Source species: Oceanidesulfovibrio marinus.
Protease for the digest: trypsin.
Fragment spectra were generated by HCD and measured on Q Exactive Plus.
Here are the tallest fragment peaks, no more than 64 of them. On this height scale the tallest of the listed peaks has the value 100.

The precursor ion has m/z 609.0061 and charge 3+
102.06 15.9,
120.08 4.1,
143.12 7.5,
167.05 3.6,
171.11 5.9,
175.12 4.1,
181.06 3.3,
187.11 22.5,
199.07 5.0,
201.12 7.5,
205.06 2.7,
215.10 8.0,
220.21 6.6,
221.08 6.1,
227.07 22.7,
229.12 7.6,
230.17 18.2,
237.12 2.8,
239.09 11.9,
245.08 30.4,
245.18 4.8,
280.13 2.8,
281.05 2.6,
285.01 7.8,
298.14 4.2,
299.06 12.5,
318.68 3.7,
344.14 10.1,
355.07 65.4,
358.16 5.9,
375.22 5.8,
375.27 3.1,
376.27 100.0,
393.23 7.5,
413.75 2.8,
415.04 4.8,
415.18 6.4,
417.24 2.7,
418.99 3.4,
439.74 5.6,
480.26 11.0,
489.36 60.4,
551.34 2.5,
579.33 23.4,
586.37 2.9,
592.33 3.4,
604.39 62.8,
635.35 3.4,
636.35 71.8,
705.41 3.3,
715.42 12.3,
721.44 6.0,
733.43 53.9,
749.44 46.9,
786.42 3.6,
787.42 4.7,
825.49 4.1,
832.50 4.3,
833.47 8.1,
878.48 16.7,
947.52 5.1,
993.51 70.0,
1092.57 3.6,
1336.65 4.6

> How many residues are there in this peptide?
A total of 12 residues.

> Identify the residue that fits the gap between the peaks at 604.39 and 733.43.
Here the gap is 129.04, a match for glutamate (E) with its residue mass of 129.04.

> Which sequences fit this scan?
(tmt)-YSVGIEDVEDLK(tmt)
Confidence: 99%

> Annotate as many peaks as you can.
y1 376.27
b4 636.35
b7 993.51
y3 604.39
y2 489.36
y4 733.43
b5 749.44
internal ED 245.08
b3 579.33
internal ED-H2O 227.07
internal SV 187.11
cleaved tag 230.17
b6 878.48
E immonium 102.06
y4-H2O 715.42
b2 480.26
internal EDV 344.14
internal DV 215.10
internal VE 229.12
internal GI-CO 143.12
b1 393.23
internal VE-CO 201.12
internal GIED 415.18
a5 721.44
internal GI 171.11
internal IED 358.16
y6 947.52
y2^2 245.18
b10 1336.65
y5 832.50
b8 1092.57
y3-H2O 586.37
a3 551.34

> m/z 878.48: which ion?
m/z 878.48 is labelled b6, which refers to the first 6 residues (YSVGIE), charge 1+.

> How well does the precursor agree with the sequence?
Using the theoretical m/z of 609.0047, one obtains an error of +2.3 ppm.

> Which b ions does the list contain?
b1, b2, b3, b4, b5, b6, b7, b8 and b10.

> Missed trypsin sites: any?
No site was missed.